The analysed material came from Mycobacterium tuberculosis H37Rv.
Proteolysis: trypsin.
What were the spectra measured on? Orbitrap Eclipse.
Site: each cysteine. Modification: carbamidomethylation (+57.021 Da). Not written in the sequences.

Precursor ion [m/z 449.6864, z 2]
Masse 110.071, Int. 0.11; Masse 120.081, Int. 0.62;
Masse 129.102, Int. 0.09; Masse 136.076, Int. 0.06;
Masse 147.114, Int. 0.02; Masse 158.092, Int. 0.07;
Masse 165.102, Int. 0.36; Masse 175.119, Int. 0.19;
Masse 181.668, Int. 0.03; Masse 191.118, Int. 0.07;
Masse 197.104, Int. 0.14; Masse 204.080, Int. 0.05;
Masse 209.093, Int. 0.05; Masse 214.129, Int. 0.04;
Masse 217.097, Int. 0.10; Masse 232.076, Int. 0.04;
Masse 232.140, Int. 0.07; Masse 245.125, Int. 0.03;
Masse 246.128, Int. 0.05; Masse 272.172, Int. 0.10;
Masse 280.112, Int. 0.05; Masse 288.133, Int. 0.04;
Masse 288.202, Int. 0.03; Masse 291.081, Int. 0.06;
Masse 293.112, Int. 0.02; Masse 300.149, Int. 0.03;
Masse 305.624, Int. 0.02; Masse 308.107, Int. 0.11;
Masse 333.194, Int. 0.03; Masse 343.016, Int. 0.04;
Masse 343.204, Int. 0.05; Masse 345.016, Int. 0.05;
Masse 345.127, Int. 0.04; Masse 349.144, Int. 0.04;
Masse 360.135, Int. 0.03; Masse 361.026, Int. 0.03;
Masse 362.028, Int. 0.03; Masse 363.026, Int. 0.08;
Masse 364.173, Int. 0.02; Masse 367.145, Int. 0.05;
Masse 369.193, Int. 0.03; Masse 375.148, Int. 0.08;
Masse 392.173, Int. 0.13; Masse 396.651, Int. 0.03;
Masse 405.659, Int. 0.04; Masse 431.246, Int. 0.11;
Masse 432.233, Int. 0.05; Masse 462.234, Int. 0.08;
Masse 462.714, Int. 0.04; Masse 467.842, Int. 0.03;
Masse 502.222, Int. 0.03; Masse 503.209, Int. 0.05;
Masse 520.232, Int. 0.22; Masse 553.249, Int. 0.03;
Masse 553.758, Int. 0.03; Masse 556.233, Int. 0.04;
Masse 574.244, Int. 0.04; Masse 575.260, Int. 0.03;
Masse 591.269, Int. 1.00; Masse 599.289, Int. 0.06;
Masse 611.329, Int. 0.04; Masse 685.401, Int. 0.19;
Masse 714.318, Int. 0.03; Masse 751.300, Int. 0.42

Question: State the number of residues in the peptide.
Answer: 7 amino acid residues.

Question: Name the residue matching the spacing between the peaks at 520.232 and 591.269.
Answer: It works out to 71.037, which fits alanine (A) (residue mass 71.037).

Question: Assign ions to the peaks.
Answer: y1 = 175.119, y2 = 232.140, y3 = 392.173, y4 = 520.232, y5 = 591.269, y6 = 751.300, b2 = 308.107, y1-NH3 = 158.092, y2-H2O = 214.129, y3-NH3 = 375.148, y4-H2O = 502.222, y4-NH3 = 503.209, y5-NH3 = 574.244, a2 = 280.112, int CA-CO = 204.080, int CA = 232.076, int CAQ = 360.135, imm F = 120.081

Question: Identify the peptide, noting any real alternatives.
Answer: FCAQCGR [confident, 99%]

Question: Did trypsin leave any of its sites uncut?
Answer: Zero missed sites.